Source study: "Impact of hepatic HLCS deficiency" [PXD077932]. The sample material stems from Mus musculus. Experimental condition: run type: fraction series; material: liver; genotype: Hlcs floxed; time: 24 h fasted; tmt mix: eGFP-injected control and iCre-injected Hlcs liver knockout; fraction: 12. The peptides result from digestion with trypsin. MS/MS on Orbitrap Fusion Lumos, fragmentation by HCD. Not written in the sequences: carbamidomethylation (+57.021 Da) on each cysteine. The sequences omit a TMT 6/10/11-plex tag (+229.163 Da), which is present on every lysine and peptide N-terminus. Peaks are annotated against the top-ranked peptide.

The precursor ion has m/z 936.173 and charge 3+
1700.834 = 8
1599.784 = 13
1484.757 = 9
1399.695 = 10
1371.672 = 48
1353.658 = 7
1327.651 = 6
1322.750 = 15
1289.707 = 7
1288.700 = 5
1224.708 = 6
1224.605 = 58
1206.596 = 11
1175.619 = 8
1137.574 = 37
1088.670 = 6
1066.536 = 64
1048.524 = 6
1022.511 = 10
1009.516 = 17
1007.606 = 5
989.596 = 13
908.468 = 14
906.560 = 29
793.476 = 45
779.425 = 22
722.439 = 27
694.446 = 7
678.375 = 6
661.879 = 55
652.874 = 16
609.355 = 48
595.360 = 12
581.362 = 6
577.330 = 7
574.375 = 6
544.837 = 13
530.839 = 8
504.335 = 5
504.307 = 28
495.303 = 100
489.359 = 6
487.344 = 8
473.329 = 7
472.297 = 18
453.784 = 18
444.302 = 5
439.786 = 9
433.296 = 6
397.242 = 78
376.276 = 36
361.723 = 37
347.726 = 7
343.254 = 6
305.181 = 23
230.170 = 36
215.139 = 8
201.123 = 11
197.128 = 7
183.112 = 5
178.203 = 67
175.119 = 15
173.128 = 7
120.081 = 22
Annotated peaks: 175.119 = y1, 577.330 = y5, 678.375 = y6, 779.425 = y7, 908.468 = y8, 1009.516 = y9, 1066.536 = y10, 1137.574 = y11, 1224.605 = y12, 1371.672 = y13, 1484.757 = y14, 1599.784 = y15, 1700.834 = y16, 343.254 = b1, 472.297 = b2, 609.355 = b3, 305.181 = b3²⁺, 722.439 = b4, 361.723 = b4²⁺, 793.476 = b5, 397.242 = b5²⁺, 906.560 = b6, 453.784 = b6²⁺, 1007.606 = b7, 504.307 = b7²⁺, 1322.750 = b10, 661.879 = b10²⁺, 1048.524 = y10-H2O, 1206.596 = y12-H2O, 1353.658 = y13-H2O, 989.596 = b7-H2O, 495.303 = b7-H2O²⁺, 1088.670 = b8-H2O, 544.837 = b8-H2O²⁺, 595.360 = b9-H2O²⁺, 652.874 = b10-H2O²⁺, 444.302 = a2, 581.362 = a3, 694.446 = a4, 173.128 = internal-TV-CO, 183.112 = internal-TV-H2O, 197.128 = internal-IT-H2O, 201.123 = internal-TV, 215.139 = internal-IT, 120.081 = imm. F, 230.170 = cleaved tag
Proposed sequence: LEHLAITVTDLFSAGTETTSTTLR
Chance of being right: 0.99
Lower-ranked matches: none
Chemical formula: C120[13C]4H205N30[15N]O42
Share of listed intensity explained: 83%
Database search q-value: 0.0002
Residues whose order the peaks leave open: S20-L23